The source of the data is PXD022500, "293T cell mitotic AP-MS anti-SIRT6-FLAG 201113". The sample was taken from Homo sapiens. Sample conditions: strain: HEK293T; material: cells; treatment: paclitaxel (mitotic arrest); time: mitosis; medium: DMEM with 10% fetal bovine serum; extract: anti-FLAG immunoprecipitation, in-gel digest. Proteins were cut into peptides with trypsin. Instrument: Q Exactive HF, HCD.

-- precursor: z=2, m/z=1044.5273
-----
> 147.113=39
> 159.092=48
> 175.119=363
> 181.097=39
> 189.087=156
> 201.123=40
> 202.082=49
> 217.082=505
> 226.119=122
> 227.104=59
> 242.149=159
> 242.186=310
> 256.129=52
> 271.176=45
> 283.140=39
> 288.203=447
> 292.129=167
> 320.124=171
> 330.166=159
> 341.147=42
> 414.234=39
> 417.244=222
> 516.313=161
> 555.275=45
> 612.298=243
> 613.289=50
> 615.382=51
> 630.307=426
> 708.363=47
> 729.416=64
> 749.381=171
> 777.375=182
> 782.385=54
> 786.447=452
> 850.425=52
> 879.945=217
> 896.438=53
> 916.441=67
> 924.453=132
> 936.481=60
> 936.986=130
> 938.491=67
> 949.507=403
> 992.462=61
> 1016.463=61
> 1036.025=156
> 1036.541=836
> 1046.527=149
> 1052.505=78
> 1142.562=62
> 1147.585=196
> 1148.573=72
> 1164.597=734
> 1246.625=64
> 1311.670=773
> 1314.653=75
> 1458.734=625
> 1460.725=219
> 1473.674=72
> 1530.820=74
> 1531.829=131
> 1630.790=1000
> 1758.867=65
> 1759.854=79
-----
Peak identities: y1 +R (175.12), y2 +L (288.20), y3 +E (417.24), y4 +V (516.31), y5 +V (615.38), y6 +N (729.42), y7 +G (786.45), y8 +Y (949.51), y9 +S (1036.54), y10 +Q (1164.60), y11 +F (1311.67), y12 +F (1458.73), y13 +D(cam) (1630.79), y14 +K (1758.87), y14^2 (879.95), y15^2 +L (936.48), b2 +SE (217.08), b3 +L (330.17), b5 +KD(cam) (630.31), b6 +F (777.38), b7 +F (924.45), b8 +Q (1052.51), b12 (1473.67), y2-NH3 (271.18), y10-NH3 (1147.59), b5-H2O (612.30), b5-NH3 (613.29), a2 (189.09), a6 (749.38), int LK (242.19), int D(cam)F-CO (292.13), int D(cam)F (320.12), int LKD(cam) (414.23), y15^2 13C (936.99)
Matches:
1) SELKD(cam)FFQSYGNVVELR (confidence 0.90)
Matched intensity: 81%; Backbone bonds with an ion: 15 of 16; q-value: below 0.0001; Order taken from the database: S1-E2